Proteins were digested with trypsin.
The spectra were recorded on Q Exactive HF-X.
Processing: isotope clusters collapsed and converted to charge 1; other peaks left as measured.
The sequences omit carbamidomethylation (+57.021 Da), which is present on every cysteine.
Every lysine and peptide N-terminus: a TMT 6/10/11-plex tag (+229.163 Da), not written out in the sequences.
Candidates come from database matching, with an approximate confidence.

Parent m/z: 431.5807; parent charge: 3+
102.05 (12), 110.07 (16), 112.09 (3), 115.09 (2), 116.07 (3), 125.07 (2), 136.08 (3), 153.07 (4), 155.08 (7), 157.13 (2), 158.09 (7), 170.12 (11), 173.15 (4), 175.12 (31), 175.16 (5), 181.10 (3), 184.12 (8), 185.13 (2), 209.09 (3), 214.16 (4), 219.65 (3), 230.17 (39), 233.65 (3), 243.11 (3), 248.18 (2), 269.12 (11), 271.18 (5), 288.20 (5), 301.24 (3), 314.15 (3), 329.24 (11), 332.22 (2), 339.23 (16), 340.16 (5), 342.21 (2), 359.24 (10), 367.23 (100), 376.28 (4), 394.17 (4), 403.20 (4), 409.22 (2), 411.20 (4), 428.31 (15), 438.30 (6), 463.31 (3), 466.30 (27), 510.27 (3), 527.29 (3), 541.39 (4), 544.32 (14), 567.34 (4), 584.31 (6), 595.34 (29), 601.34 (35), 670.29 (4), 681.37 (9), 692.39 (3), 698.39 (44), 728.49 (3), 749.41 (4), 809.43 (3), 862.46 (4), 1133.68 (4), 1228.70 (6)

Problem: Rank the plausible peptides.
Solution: HVEPGNAAIR (prob. 99%)

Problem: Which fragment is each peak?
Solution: 102.05 is imm(E), 110.07 is imm(H), 112.09 is imm(R-NH3), 155.08 is int PG, 157.13 is int AI-CO, 158.09 is y1-NH3, 175.12 is y1, 184.12 is b1++, 185.13 is int AI, 230.17 is whole tag, 233.65 is b2++, 243.11 is int GNA, 269.12 is int PGN, 271.18 is y2-NH3, 288.20 is y2, 314.15 is int GNAA, 339.23 is a1, 340.16 is int PGNA, 342.21 is y3-NH3, 359.24 is y3, 367.23 is b1, 411.20 is int PGNAA, 438.30 is a2, 466.30 is b2, 527.29 is y5-NH3, 544.32 is y5, 567.34 is a3, 584.31 is y6-NH3, 595.34 is b3, 601.34 is y6, 681.37 is y7-NH3, 692.39 is b4, 698.39 is y7, 749.41 is b5, 809.43 is y8-H2O

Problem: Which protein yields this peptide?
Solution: Hydroxyacylglutathione hydrolase, mitochondrial (HAGH, Q16775), residues 233 to 242.